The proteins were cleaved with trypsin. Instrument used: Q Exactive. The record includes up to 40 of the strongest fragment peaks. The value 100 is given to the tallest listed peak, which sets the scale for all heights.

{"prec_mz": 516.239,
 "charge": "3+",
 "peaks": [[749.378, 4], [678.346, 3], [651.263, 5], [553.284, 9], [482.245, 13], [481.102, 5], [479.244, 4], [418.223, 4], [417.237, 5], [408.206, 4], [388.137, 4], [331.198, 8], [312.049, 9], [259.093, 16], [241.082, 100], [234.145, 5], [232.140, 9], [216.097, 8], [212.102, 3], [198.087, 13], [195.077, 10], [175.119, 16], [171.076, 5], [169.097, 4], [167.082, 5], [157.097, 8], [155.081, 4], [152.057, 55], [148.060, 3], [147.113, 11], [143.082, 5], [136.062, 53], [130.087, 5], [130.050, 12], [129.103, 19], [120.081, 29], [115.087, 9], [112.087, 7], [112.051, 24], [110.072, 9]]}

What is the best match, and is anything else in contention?
1. RQS[Phospho]QAFAAQASSSK (high)

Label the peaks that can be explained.
imm. R-NH3 at 112.09 | imm. F at 120.08 | y1-H2O+ at 129.10 | y1-NH3+ at 130.09 | y1+ at 147.11 | y2+ at 234.15 | y4+ at 408.21 | y5+ at 479.24 | b4-H3PO4+ at 482.25 | b5-H3PO4+ at 553.28 | b5+ at 651.26 | y7+ at 678.35 | y8+ at 749.38